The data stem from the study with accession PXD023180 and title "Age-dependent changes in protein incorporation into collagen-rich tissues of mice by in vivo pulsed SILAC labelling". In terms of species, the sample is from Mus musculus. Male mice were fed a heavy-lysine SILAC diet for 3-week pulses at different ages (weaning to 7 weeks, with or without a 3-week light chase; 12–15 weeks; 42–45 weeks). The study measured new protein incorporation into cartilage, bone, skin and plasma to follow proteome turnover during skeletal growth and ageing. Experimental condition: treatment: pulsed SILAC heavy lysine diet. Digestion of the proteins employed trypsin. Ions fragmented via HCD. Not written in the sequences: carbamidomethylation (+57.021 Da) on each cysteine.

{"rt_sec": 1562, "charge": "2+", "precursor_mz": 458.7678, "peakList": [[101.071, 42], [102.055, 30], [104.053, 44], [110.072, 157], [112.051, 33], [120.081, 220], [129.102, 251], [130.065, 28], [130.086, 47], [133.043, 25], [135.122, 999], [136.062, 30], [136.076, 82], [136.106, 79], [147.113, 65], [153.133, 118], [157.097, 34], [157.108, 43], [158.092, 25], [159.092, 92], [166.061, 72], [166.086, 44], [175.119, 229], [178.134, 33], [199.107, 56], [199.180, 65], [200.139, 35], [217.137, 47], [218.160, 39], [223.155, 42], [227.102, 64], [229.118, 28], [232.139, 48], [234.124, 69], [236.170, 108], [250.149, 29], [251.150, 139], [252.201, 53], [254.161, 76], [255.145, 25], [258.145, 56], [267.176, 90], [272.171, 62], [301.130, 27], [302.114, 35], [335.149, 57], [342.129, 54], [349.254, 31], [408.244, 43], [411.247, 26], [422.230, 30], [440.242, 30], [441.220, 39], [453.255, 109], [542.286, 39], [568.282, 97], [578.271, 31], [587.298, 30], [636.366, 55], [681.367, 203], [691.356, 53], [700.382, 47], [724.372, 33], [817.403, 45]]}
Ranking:
1) TK(+6)IDWNK(+6) (prob. 99%)
Modifications: a heavy SILAC label on K2 and a heavy SILAC label on K7
Monoisotopic mass: 915.5217 Da
Annotation: 135.122 [y1-H2O+] | 136.106 [y1-NH3+] | 153.133 [y1+] | 159.092 [imm(W)] | 218.160 [b2-H2O+] | 236.170 [b2+] | 250.149 [y2-NH3+] | 267.176 [y2+] | 349.254 [b3+] | 408.244 [y6++] | 453.255 [y3+] | 568.282 [y4+] | 681.367 [y5+]